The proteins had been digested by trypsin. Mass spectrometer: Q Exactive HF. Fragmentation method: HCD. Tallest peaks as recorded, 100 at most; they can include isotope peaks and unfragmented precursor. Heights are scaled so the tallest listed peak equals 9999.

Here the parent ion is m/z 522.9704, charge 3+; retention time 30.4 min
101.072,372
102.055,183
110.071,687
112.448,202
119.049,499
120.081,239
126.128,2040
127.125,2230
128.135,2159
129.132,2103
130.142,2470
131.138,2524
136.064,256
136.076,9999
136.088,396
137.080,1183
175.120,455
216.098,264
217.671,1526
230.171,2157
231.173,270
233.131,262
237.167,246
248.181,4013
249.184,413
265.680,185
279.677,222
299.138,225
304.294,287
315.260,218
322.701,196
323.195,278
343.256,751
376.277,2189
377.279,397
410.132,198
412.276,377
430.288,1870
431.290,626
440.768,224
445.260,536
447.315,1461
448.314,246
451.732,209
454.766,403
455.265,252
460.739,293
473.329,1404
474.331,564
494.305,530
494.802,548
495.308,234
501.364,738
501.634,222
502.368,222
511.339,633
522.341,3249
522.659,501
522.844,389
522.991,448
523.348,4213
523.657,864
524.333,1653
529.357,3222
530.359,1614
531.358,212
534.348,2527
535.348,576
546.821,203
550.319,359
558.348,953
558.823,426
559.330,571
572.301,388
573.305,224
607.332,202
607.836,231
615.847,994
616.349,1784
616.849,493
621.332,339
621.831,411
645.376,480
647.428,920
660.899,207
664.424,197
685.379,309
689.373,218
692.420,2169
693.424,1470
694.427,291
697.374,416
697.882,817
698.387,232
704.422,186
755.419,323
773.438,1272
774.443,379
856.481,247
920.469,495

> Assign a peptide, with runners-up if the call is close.
#1 [TMT6plex]-QSLSQM[Oxidation]LSAK[TMT6plex] (99%)

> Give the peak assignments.
ion	m/z
y3+	534.348
tag reporter	131.138
tag reporter	130.142
tag reporter	127.125
y1+	376.277
tag reporter	128.135
cleaved tag	230.171
tag reporter	129.132
tag reporter	126.128
y2-NH3+	430.288
y2+	447.315
b5+	773.438
b3+	558.348
y4+	647.428
y2-NH3+ isotope	431.290
y3+ isotope	535.348
b2+	445.260
b6+	920.469
b4+	645.376
y1+ isotope	377.279
b5+ isotope	774.443
immonium Q	101.072
b5-H2O+	755.419
cleaved tag isotope	231.173
p-CH4SO+++	501.634

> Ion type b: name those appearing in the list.
b2, b3, b4, b5 and b6.

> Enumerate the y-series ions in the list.
y1, y2, y3 and y4.

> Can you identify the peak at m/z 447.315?
Assignment for m/z 447.315: y2+, i.e. the last 2 residues (AK), charge 1+.